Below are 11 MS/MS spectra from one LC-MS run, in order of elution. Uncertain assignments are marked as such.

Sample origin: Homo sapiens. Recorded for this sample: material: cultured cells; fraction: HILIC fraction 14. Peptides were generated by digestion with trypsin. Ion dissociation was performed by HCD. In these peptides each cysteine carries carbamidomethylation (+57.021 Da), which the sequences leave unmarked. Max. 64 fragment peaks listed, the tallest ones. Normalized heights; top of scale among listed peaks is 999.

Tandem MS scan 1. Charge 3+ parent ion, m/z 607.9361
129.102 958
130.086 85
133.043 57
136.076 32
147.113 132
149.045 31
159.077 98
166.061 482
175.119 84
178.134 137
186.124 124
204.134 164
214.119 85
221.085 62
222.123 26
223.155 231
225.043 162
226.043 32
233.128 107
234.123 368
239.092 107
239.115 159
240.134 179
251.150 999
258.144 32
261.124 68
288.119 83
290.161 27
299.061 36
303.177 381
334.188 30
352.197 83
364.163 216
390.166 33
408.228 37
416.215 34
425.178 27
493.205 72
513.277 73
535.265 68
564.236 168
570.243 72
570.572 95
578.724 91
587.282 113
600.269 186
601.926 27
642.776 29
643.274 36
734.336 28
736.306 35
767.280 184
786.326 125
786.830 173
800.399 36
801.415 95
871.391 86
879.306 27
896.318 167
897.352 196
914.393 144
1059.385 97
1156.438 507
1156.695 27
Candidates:
- IHTGEKPYQ(+0.98)CNECGK (0.40)
- LHTGEKPYQ(+0.98)CNECGK (0.20)
- LHTGEKPYNCEECGK (0.05)
Ion assignments under the best match: 251.150 (b2); 129.102 (y1-H2O); 1156.438 (y9); 223.155 (a2); 364.163 (y3); 767.280 (y6); 786.830 (y13^2 M+1); 896.318 (y7); 204.134 (y2); 147.113 (y1); 786.326 (y13^2); 186.124 (y2-H2O); 1059.385 (y8); 578.724 (y9^2); 130.086 (y1-NH3); 288.119 (int(TGE)); 352.197 (b3); 493.205 (y4); 570.243 (y14^3); 133.043 (imm(C(cam))); 643.274 (y10^2 M+1); 416.215 (int(TGEK)); 390.166 (int(PYQ(+0.98))); 136.076 (imm(Y)); 334.188 (b3-H2O); 642.776 (y10^2); 425.178 (int(HTGE)); 601.926 (p-H2O^3)

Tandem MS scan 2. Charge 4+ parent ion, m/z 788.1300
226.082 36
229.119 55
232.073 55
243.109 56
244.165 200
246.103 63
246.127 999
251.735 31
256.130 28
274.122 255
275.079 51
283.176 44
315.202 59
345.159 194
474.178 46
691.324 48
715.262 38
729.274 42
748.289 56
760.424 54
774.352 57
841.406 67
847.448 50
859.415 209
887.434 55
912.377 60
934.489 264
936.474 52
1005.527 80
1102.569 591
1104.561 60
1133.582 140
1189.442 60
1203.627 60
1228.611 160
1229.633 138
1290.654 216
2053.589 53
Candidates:
- CIACQNPGKQNQTTSAVSTPASSETSKAPK isolated at M+1 (0.70)
- CIACQNPGKQN(+0.98)QTTSAVSTPASSETSKAPK (0.05)
Ion assignments under the best match: 246.127 (a2); 1102.569 (y11); 934.489 (y9); 274.122 (b2); 1290.654 (y13); 244.165 (y2); 345.159 (b3); 1005.527 (y10); 1203.627 (y12); 315.202 (y3); 243.109 (int(QN)); 232.073 (int(AC)); 760.424 (y7); 847.448 (y8); 474.178 (int(ACQN)); 283.176 (int(PGK)); 729.274 (b6-H2O); 256.130 (int(PAS))

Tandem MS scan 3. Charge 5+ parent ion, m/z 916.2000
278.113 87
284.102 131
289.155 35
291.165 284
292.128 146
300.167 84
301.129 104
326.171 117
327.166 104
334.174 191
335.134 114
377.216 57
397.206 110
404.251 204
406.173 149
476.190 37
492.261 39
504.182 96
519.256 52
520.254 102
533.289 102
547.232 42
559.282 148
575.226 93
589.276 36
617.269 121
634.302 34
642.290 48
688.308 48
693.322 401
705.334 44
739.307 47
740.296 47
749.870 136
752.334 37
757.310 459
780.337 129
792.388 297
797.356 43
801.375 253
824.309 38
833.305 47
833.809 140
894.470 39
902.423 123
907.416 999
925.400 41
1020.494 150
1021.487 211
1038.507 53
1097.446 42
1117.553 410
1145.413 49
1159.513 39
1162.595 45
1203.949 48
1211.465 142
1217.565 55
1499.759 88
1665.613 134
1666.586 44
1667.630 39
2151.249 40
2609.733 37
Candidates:
- GYIWNYGAIPQTWEDPGHNDKHTGCCGDNDPIDVCEIGSK isolated at M+1 (0.75)
- GYIWNYGAIPQTWEDPGHN(+0.98)DKHTGCCGDNDPIDVCEIGSK (0.05)
- GYIWNYGAIPQTWEDPGHNDKHTGCCGDN(+0.98)DPIDVCEIGSK (0.05)
Protein: Inorganic pyrophosphatase (PPA1, Q15181)
Ion assignments under the best match: 907.416 (y8); 757.310 (int(PQTWED)); 1117.553 (y10); 693.322 (y6); 792.388 (y7); 291.165 (y3); 1021.487 (b9-NH3); 404.251 (y4); 334.174 (b3); 1020.494 (y9); 406.173 (int(NYGA)); 559.282 (y10^2); 292.128 (int(YGA)); 780.337 (b6-NH3); 617.269 (b5-NH3); 326.171 (int(DPI)); 335.134 (int(NYG)); 301.129 (int(WN)); 327.166 (int(PQT)); 533.289 (y5); 520.254 (b4); 278.113 (int(NY)); 300.167 (int(IW)); 1038.507 (b9); 642.290 (int(PQTWE)); 797.356 (b6); 492.261 (a4); 634.302 (b5)

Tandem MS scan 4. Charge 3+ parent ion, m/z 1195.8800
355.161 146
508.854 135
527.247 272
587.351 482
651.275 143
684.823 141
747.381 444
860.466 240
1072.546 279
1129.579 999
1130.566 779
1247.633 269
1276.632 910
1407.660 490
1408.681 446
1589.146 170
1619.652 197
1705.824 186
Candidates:
- LFPNSLDQTDMHGDSEYNIMFGPDICGPGTKK isolated at M+1 (0.60)
Ion assignments: 1276.632 (y12); 587.351 (y6); 747.381 (y7); 1072.546 (y10); 527.247 (int(PNSLD)); 860.466 (y8)

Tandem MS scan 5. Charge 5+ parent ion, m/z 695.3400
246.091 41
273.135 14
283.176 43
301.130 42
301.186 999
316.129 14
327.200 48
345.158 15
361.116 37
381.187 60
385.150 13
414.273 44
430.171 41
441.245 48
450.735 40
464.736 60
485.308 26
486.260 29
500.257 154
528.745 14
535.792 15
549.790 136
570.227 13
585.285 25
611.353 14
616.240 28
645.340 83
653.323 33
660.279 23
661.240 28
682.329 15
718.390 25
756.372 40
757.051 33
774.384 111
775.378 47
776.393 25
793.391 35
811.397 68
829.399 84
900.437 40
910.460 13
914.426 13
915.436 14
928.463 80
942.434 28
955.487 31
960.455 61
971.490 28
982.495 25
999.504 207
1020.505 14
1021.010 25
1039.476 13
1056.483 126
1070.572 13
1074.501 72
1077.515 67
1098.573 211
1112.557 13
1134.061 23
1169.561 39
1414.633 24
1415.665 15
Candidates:
- KDHPFGFVAVPTKNPDGTMNLMNWECAIPGK isolated at M+1 (0.90)
Bond coverage: 16 of 30
Protein: SUMO-conjugating enzyme UBC9 (UBE2I, P63279)
Residues whose order the peaks leave open: K1-H3, P4-G6, P11-M19, P29-K31
Ion assignments: 301.186 (y3); 1098.573 (b10); 999.504 (b9); 500.257 (b9^2); 549.790 (b10^2); 1056.483 (y9-H2O); 774.384 (y7); 829.399 (b7); 645.340 (y6); 928.463 (b8); 1074.501 (y9); 811.397 (b7-H2O); 1077.515 (b20^2); 960.455 (y8); 381.187 (b3); 464.736 (b8^2); 327.200 (int(PTK)); 441.245 (int(PTKN)); 414.273 (y4); 283.176 (y3-H2O); 301.130 (int(NW)); 430.171 (int(NWE)); 246.091 (int(MN)); 756.372 (b21^3); 361.116 (int(ECA)); 653.323 (int(PTKNPD)); 616.240 (int(PDGTMN)); 485.308 (y5); 1021.010 (b19^2 M+1); 1134.061 (b21^2); 682.329 (b6); 345.158 (int(CAI)); 528.745 (y9-H2O^2); 1020.505 (b19^2); 316.129 (int(WE)); 273.135 (int(NW-CO)); 1070.572 (a10); 910.460 (b8-H2O)

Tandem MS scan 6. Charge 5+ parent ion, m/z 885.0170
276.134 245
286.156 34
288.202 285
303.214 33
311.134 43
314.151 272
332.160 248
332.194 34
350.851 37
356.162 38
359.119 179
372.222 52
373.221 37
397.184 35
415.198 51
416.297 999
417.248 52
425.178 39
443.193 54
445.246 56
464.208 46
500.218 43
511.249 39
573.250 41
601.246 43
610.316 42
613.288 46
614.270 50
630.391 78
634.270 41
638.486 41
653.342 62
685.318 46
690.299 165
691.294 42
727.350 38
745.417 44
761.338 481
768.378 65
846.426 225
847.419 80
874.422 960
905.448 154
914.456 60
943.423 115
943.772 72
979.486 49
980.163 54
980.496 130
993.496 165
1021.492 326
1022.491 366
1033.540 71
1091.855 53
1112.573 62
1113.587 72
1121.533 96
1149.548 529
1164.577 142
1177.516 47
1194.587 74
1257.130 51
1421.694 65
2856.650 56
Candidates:
- FRCPEALFQPSFLGMESCGIHETTFNSIMKCDVDIRK (0.90)
Bond coverage: 15 of 36
Residues whose order the peaks leave open: F1-C3, P4-E5, P10-L13, G14-E22, T23-I28, V33-D34, R36-K37
Ion assignments: 416.297 (y3); 874.422 (b7); 1149.548 (b9); 761.338 (b6); 1022.491 (b8 M+1); 1021.492 (b8); 314.151 (int(PSF-H2O)); 332.160 (int(PSF)); 276.134 (int(FQ)); 846.426 (a7); 690.299 (b5); 993.496 (a8); 905.448 (y7); 1164.577 (y9); 943.423 (y24^3); 630.391 (y5); 1033.540 (y8); 914.456 (y15^2); 445.246 (int(PSFL)); 464.208 (b3); 745.417 (y6); 511.249 (b8^2); 332.194 (int(ALF)); 303.214 (y2)

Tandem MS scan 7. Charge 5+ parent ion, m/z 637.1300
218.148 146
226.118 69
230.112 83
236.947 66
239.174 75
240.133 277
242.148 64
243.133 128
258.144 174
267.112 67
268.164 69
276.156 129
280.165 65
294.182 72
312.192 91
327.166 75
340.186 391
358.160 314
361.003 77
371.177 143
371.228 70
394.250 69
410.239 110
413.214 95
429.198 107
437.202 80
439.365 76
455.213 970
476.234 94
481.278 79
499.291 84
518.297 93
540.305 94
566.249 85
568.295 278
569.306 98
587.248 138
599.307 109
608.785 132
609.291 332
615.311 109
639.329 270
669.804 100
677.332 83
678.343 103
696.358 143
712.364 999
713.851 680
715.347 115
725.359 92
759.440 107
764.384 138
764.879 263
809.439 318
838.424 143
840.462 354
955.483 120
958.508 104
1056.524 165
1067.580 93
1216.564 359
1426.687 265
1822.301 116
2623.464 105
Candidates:
- AQPLEDLAGLKELFQTPICTDKPTTHEK isolated at M+1 (0.75)
- AQPLEDLAGLKELFQ(+0.98)TPICTDKPTTHEK (0.10)
A deamidated peptide is hard to tell from a heavier isotope of the unmodified one.
Protein: Proliferation marker protein Ki-67 (MKI67, P46013)
Ion assignments under the best match: 712.364 (y6); 455.213 (int(PLED)); 713.851 (y12^2); 340.186 (int(PLE)); 1216.564 (y10); 840.462 (y7); 609.291 (y10^2 M+1); 358.160 (int(LED)); 568.295 (int(PLEDL)); 639.329 (y16^3); 1426.687 (y12); 764.879 (y13^2 M+1); 258.144 (y2-H2O); 1056.524 (y9); 838.424 (b8); 371.177 (int(PIC)); 764.384 (y13^2); 587.248 (int(PICTD)); 608.785 (y10^2); 276.156 (y2); 955.483 (y8); 715.347 (int(PICTDK)); 410.239 (b4); 615.311 (y5); 429.198 (int(EDLA)); 413.214 (y3); 476.234 (y12^3); 518.297 (int(KELF)); 312.192 (int(TPI)); 327.166 (int(QTP)); 294.182 (int(TPI-H2O)); 371.228 (int(LKE)); 242.148 (int(LAG))

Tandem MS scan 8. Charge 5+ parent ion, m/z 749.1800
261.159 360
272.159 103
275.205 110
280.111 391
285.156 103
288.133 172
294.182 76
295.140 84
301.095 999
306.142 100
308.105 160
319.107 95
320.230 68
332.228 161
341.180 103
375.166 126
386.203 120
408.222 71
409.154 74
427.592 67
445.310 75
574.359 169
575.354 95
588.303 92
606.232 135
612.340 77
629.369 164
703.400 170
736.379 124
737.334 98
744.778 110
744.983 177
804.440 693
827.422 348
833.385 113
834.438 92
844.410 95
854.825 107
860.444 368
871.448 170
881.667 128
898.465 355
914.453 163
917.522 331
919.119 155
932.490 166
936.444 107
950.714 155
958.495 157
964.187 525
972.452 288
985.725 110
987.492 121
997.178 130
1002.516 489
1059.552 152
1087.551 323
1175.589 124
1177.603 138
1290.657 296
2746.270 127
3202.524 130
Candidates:
- ASCFTGLNPTIVQEYTKREEEIEQ(+0.98)LTEELKGK (0.35)
- ASCFTGLNPTIVQEYTKREEEIEQLTEELKGK isolated at M+1 (0.25)
- ASCFTGLNPTIVQ(+0.98)EYTKREEEIEQLTEELKGK (0.25)
Protein: Structural maintenance of chromosomes protein 5 (SMC5, Q8IY18)
Ion assignments under the best match: 301.095 (b3-H2O); 804.440 (y7); 1002.516 (y25^3); 898.465 (y22^3); 917.522 (y8); 1290.657 (y21^2); 288.133 (int(FTG-H2O)); 703.400 (y6); 574.359 (y5); 332.228 (y3); 606.232 (b6-H2O); 386.203 (int(TGLN)); 272.159 (int(TGL)); 285.156 (int(GLN)); 306.142 (int(FTG)); 737.334 (b7); 319.107 (b3); 588.303 (y10^2); 445.310 (y4); 409.154 (int(CFT))

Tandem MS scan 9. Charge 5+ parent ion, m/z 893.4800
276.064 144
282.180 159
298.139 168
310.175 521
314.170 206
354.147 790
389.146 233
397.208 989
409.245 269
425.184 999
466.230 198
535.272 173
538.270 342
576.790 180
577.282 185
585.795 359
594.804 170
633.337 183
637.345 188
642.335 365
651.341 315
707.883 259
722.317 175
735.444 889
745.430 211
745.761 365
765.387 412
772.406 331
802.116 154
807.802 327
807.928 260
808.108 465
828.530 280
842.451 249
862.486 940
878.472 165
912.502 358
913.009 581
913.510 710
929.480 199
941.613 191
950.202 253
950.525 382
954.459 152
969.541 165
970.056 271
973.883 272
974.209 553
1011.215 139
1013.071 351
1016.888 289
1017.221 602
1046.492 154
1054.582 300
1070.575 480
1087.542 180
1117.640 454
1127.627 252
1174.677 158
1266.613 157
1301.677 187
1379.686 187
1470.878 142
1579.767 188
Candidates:
- VTRKDGNASGTTLLEALDCILPPTRPTDKPLRLPLQDVYK isolated at M+1 (0.90)
Bond coverage: 14 of 39
Residues whose order the peaks leave open: V1-A8, G10-T11, D18-L21, P22-T24, R25-D28, K29-D37, Y39-K40
Ion assignments: 735.444 (y12^2); 1017.221 (y26^3 M+1); 974.209 (y25^3 M+1); 310.175 (y2); 1117.640 (y19^2); 642.335 (b13-H2O^2); 745.761 (y19^3 M+1); 585.795 (b12-H2O^2); 912.502 (y23^3); 772.406 (b15^2); 651.341 (b13^2); 1054.582 (y27^3); 1016.888 (y26^3); 973.883 (y25^3); 970.056 (y16^2); 409.245 (y3); 807.928 (b16^2); 707.883 (b14^2); 950.202 (y24^3); 842.451 (b8); 389.146 (int(LDC)); 745.430 (y19^3); 314.170 (int(LEA)); 929.480 (b9); 1301.677 (b13); 1087.542 (b11); 535.272 (b11-H2O^2); 594.804 (b12^2)

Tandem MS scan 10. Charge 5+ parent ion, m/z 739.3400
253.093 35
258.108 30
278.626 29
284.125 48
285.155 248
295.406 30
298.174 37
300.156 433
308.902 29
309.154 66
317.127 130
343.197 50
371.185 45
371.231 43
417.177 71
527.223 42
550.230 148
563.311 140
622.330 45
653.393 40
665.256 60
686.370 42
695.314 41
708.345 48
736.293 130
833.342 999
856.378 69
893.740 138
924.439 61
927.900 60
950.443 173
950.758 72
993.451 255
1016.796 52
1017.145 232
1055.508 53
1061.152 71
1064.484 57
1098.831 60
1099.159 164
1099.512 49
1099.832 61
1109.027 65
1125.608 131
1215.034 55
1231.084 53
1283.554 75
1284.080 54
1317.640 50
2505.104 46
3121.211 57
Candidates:
- VEAVNMAEGIIHDTETKMEEFKDQ(+0.98)LPADECNK (0.90)
Bond coverage: 14 of 31
Protein: Stress-70 protein, mitochondrial (HSPA9, P38646)
Residues whose order the peaks leave open: V1-A3, N5-M6, G9-I10, D13-E15, T16-K17, M18-L25, E29-K32
Ion assignments: 833.342 (y7); 300.156 (b3); 993.451 (y25^3); 285.155 (int(AVN)); 1017.145 (y26^3); 950.443 (y24^3); 1099.159 (y28^3 M+1); 550.230 (y4); 893.740 (y22^3); 317.127 (int(NMA)); 736.293 (y6); 1283.554 (y21^2); 417.177 (y7^2); 665.256 (y5); 927.900 (y15^2); 1098.831 (y28^3); 1215.034 (y20^2); 284.125 (int(PAD)); 695.314 (y17^3); 253.093 (int(HD)); 258.108 (int(AEG))

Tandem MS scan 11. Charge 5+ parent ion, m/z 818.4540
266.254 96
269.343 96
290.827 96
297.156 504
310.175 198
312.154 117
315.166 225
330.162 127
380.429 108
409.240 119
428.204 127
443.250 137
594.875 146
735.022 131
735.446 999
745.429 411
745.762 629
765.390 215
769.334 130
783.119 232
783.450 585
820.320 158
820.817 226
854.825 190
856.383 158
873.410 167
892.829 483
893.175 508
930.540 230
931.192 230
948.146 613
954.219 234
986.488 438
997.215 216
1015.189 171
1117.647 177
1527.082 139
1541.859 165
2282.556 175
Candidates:
- (+43.01)-KEGNASGVSLLEALDTILPPTRPTDKPLRLPLQDVYK (0.90)
Bond coverage: 12 of 36
Protein: Elongation factor 1-alpha 2 (EEF1A2, Q05639)
Residues whose order the peaks leave open: K1-S9, D15-T16, P19-D25, K26-D34, Y36-K37
Ion assignments: 735.446 (y12^2); 745.762 (y19^3 M+1); 783.450 (y20^3 M+1); 892.829 (y23^3); 986.488 (b10); 745.429 (y19^3); 954.219 (y25^3); 783.119 (y20^3); 930.540 (y24^3); 820.817 (y21^3); 315.166 (int(ASGV)); 997.215 (y26^3); 310.175 (y2); 1117.647 (y19^2); 873.410 (b9); 856.383 (b9-NH3); 443.250 (int(SLLE)); 769.334 (b8-NH3); 428.204 (b9-H2O^2); 409.240 (y3)